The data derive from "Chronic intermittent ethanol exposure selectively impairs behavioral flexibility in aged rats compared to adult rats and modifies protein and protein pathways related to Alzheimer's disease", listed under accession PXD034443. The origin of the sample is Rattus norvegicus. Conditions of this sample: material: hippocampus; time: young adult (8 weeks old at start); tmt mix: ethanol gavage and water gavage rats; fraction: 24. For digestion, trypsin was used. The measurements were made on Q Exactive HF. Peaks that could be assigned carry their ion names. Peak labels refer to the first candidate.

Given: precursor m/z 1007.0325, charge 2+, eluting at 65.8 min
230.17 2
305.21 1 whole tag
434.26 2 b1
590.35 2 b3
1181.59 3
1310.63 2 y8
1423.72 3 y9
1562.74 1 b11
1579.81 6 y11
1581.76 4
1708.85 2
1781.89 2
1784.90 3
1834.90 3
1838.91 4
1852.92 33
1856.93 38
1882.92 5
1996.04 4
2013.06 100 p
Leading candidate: (tmtpro)-EGVIEC(cam)SFVQSK(tmtpro) and a sodium ion in place of a proton (+21.982 Da), position not fixed by the fragments (0.40); alternatively something unlisted (0.60)